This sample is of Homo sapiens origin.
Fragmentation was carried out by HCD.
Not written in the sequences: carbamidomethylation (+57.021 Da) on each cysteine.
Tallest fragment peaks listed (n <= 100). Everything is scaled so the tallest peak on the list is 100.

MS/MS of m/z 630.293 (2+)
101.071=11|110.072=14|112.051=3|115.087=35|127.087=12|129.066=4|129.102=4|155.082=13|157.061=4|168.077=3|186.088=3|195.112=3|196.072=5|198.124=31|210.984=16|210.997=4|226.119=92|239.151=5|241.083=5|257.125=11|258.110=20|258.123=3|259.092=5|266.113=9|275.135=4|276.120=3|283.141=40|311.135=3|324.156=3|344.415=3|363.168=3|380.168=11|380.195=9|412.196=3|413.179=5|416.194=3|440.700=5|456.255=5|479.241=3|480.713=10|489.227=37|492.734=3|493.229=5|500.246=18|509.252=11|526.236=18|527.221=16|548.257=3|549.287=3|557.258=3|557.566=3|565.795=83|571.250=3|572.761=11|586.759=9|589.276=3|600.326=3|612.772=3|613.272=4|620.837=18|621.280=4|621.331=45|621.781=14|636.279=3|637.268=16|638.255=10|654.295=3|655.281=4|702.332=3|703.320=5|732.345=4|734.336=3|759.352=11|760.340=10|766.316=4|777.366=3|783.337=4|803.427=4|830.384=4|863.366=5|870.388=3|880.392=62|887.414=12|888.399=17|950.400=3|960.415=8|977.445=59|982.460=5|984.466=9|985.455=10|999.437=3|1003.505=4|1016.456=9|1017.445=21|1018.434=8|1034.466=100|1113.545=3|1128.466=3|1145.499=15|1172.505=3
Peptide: PQGPPQQ[Deamidated]GGHQQ [70%]; alternatively PQGPPQQGGHQ[Deamidated]Q [15%]; alternatively PQGPPQ[Deamidated]QGGHQQ [15%]
The site of the modification is ambiguous.
From protein: Salivary acidic proline-rich phosphoprotein 1/2 (PRH1, P02810); Observed mass: 1258.571 Da
Interpreted peaks, taking the likeliest candidate: 275.14: y2, 412.20: y3, 526.24: y5, 655.28: y6, 783.34: y7, 880.39: y8, 440.70: y8^2, 977.45: y9, 489.23: y9^2, 1034.47: y10, 226.12: b2, 283.14: b3, 380.20: b4, 985.46: b10, 493.23: b10^2, 557.26: b11^2, 129.07: y1-H2O, 257.13: y2-H2O, 258.11: y2-NH3, 638.26: y6-NH3, 766.32: y7-NH3, 863.37: y8-NH3, 960.42: y9-NH3, 480.71: y9-NH3^2, 1017.45: y10-NH3, 1145.50: y11-NH3, 266.11: b3-NH3, 363.17: b4-NH3, 830.38: b9-H2O, 548.26: b11-H2O^2, 198.12: a2, 621.78: precursor-NH3^2, 127.09: internal GP-CO, 155.08: internal GP, 186.09: internal QG, 195.11: internal PP, 380.17: internal GGHQ, 101.07: immonium Q, 110.07: immonium H